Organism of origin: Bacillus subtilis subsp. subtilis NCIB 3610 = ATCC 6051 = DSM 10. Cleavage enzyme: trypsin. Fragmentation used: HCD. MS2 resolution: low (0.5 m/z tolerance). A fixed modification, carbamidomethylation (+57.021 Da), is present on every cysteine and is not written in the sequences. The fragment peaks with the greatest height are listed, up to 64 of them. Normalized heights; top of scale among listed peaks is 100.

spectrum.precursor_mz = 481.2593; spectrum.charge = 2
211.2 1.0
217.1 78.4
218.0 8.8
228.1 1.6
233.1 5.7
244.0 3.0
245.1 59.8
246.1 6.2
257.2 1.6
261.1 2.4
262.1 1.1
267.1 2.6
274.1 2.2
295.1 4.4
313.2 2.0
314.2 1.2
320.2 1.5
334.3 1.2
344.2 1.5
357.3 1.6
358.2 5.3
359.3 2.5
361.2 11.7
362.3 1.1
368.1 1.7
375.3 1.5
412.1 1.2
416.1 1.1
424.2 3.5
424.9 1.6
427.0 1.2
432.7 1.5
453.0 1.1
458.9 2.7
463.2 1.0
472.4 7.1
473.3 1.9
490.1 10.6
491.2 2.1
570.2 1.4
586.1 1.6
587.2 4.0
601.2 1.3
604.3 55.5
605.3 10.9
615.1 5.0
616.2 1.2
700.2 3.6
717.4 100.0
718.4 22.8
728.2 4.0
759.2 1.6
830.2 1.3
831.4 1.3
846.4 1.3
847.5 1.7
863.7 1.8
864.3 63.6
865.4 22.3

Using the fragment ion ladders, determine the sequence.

Since the precursor at m/z 481.2593 has charge 2+, its neutral mass is 960.504 Da.

From a start of water plus a proton (19.018), the y ions read from the C-terminal end:
y2 274.1: +255.1 = a mass that would fit R + V
y3 361.2: +87.1 = S
y4 490.1: +128.9 = E
y5 604.3: +114.2 = N
y6 717.4: +113.1 = L/I
y7 864.3: +146.9 = F
Mass difference, last y ion to MH+: 97.2 = P

The b ladder begins at 1.007 (a proton) and is read from the N-terminus:
b2 245.1: +244.1 = a mass that would fit D + E, or F + P, or L/I + M, or M(+15.99) + P
b3 358.2: +113.1 = L/I

The steps fix PFLNES<255.1>, where a mass stands for residues that they leave open. Leu and Ile weigh the same, so both are written L.

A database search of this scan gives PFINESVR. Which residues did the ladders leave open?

Gap 255.1 -> VR (255.170)
Its calculated mass is 960.503 Da, and the precursor gives 960.504.

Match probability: 99%
Assigned peaks:
* 274.1 = y2 +VR
* 361.2 = y3 +S
* 490.1 = y4 +E
* 604.3 = y5 +N
* 717.4 = y6 +I
* 864.3 = y7 +F
* 245.1 = b2 +PF
* 358.2 = b3 +I
* 587.2 = y5-NH3
* 217.1 = a2
* 362.3 = y3 iso1
* 491.2 = y4 iso1
* 605.3 = y5 iso1
* 718.4 = y6 iso1
* 865.4 = y7 iso1